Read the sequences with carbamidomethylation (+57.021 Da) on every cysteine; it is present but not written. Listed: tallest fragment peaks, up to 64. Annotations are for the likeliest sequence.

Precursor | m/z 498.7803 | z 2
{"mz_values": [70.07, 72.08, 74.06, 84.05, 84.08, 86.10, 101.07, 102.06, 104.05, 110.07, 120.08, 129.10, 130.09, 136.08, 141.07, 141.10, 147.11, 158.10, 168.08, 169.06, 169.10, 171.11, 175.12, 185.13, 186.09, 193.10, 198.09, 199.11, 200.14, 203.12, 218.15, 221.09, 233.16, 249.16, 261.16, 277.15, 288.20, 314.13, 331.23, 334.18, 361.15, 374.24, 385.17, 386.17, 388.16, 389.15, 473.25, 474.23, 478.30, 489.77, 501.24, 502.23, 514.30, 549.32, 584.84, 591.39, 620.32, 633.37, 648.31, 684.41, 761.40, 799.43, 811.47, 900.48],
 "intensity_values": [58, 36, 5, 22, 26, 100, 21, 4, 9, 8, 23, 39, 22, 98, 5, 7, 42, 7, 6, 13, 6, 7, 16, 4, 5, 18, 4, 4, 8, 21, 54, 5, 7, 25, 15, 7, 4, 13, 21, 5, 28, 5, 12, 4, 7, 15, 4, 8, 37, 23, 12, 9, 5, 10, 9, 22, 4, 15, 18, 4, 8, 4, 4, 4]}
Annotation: 147.11 [y1] | 218.15 [y2] | 331.23 [y3] | 478.30 [y4] | 591.39 [y5] | 811.47 [y7] | 186.09 [b2] | 129.10 [y1-18] | 130.09 [y1-17] | 200.14 [y2-18] | 168.08 [b2-18] | 169.06 [b2-17] | 388.16 [b4-18] | 389.15 [b4-17] | 501.24 [b5-18] | 502.23 [b5-17] | 648.31 [b6-18] | 761.40 [b7-18] | 101.07 [a1] | 489.77 [parent-18^2] | 185.13 [internal LA] | 193.10 [internal GY-28] | 221.09 [internal GY] | 233.16 [internal IF-28] | 249.16 [internal YI-28] | 261.16 [internal IF] | 277.15 [internal YI] | 334.18 [internal GYI] | 374.24 [internal IFL] | 84.05 [imm(Q-17)] | 84.08 [imm(K-17)] | 86.10 [imm(L/I)] | 120.08 [imm(F)] | 136.08 [imm(Y)]
Peptide: QGGYIFLAK, secure
Mods: none
Chemical formula: C48H73N11O12
Monoisotopic mass: 995.5440 Da
Precursor error: +2.0 ppm
Intensity explained: 70%
Cleavages seen: 6 of 8
Protein's organism: Myxococcus xanthus
Observed mass: 995.546 Da
Order taken from the database: Q1-G2, G3-Y4

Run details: Derived from Myxococcus xanthus DK 1622. The sample: strain: DK1622 derivative. The sample was digested using trypsin. MS instrument: Q Exactive.